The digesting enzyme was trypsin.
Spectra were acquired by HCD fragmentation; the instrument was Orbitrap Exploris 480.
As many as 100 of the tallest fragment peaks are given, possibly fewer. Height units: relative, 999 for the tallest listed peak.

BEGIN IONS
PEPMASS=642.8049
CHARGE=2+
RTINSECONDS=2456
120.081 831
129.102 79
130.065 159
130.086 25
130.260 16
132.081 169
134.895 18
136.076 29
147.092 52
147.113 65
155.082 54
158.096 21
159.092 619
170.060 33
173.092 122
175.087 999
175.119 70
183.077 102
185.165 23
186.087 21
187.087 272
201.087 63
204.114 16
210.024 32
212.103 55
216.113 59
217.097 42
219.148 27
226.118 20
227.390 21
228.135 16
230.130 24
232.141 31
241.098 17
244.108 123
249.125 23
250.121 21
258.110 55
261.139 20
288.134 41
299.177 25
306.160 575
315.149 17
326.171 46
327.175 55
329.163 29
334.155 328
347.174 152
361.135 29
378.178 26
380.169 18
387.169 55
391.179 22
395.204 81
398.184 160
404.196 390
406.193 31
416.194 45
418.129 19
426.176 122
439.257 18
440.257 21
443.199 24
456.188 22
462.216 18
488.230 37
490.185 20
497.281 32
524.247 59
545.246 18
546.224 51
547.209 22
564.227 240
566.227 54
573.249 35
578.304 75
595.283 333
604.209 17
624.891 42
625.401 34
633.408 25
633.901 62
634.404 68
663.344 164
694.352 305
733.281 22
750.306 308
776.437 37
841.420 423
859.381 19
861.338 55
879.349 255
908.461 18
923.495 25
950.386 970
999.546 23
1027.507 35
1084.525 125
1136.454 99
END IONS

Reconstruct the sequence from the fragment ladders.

The precursor appears at m/z 642.8049 with charge 2+; its neutral mass is 1283.595 Da.

y ions: C-terminus first, starting mass water plus a proton (19.018):
y1 175.119: +156.101 = R
y2 232.141: +57.022 = G
y3 395.204: +163.063 = Y
y4 524.247: +129.043 = E
y5 595.283: +71.036 = A
y6 694.352: +99.069 = V
y7 841.420: +147.068 = F
y8 1027.507: +186.087 = W
y9 1084.525: +57.018 = G
The gap from the last y ion to the whole peptide (MH+) is 200.08, which corresponds to possibly A + E

Series: b; read from: N-terminus; start: a proton (1.007):
b2 201.087: +200.080 = possibly A + E
b3 258.110: +57.023 = G

These steps get as far as [200.080]GWFVAEYGR, leaving the gaps open.

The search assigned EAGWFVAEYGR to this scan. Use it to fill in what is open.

200.080 Da is EA, whose residues add up to 200.080.
Its calculated mass is 1283.593 Da, and the precursor gives 1283.595.

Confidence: 99%
Matched peaks: 120.081 = immonium F; 136.076 = immonium Y; 159.092 = immonium W; 173.092 = a2; 175.119 = y1; 183.077 = b2-H2O; 201.087 = b2; 232.141 = y2; 258.110 = b3; 315.149 = internal-AGW; 378.178 = y3-NH3; 391.179 = internal-GWF; 395.204 = y3; 426.176 = b4-H2O; 462.216 = internal-AGWF; 524.247 = y4; 573.249 = b5-H2O; 595.283 = y5; 694.352 = y6; 841.420 = y7; 1027.507 = y8; 1084.525 = y9